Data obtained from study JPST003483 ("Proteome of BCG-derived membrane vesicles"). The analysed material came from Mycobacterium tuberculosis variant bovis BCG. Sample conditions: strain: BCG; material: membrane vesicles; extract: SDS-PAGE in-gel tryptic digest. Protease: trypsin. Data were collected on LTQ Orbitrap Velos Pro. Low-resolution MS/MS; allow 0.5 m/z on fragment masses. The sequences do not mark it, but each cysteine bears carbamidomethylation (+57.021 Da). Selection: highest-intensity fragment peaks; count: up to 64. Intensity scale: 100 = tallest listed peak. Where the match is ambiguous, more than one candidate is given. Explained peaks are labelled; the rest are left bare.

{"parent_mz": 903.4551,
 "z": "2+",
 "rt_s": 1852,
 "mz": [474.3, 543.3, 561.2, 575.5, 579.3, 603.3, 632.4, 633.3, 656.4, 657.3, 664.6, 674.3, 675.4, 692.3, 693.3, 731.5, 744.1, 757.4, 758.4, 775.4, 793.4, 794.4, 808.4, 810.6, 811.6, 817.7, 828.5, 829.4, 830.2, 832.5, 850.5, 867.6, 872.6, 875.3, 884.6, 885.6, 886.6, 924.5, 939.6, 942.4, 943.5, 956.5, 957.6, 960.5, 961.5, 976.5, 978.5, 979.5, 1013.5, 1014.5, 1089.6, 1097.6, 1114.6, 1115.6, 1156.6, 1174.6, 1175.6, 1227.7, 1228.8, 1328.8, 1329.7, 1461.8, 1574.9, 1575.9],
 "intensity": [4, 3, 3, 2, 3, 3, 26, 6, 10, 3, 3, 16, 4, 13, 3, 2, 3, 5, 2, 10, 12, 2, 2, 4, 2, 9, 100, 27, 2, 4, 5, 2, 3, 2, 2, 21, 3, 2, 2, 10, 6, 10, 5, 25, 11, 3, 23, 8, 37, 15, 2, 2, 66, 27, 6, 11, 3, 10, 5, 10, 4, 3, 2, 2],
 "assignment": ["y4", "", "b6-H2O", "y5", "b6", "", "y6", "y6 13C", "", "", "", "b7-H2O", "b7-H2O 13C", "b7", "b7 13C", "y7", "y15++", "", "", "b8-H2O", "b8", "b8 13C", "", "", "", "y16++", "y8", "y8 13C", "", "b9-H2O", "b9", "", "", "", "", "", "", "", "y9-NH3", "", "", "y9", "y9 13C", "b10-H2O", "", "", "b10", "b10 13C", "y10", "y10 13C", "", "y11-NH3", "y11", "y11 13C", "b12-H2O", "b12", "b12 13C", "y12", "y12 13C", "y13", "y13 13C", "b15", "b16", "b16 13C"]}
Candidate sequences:
#1 GDFGTTITGQPVGTELGR - 99%
Mods: none
Molecular formula: C77H124N22O28
Precursor mass error: +0.1 ppm
Share of listed intensity explained: 83%
Cleavages seen: 14 of 17
Species: Mycobacterium tuberculosis
Observed mass: 1804.896 Da